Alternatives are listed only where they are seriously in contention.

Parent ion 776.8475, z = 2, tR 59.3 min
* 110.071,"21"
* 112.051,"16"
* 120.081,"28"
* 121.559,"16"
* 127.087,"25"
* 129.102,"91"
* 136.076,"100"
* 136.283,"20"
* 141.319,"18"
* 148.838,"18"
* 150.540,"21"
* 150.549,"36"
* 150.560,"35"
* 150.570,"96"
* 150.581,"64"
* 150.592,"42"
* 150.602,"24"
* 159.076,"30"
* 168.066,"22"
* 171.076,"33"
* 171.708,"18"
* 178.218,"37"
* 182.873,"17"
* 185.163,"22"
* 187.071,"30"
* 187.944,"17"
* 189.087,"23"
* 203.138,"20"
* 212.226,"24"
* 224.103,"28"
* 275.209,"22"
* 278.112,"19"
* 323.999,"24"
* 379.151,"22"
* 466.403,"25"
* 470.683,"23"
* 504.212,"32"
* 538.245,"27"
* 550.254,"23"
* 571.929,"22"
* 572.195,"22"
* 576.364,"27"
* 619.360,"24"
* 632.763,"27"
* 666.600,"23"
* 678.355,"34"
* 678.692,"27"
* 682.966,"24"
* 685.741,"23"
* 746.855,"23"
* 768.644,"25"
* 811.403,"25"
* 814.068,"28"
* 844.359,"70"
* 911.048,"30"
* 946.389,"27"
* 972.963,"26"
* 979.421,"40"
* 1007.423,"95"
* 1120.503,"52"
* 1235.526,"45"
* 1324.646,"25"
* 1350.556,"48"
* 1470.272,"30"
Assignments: {"y(2) +AL": 203.138, "b(2) +SA": 159.076, "b(9)": 844.359, "b(10) +Y": 1007.423, "b(10) 2+": 504.212, "b(11) +L": 1120.503, "b(12) +D": 1235.526, "b(13) +D": 1350.556, "a(10)": 979.421, "immonium Y": 136.076}
Candidates, best first:
- SAGGRDEGNYLDDAL: 90%
Modified residues: none
Elemental formula: C63H97N19O27
Precursor mass error: +0.2 ppm
Share of listed intensity explained: 26%
Stretches of unproven order: S1-A2, G3-N9, A14-L15

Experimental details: Species: Homo sapiens. Experimental condition: extract: HLA-I bound peptides (immunoprecipitation). The peptides were analyzed without enzymatic digestion. Peptides were fragmented with HCD and the spectra were recorded on Orbitrap Fusion Lumos.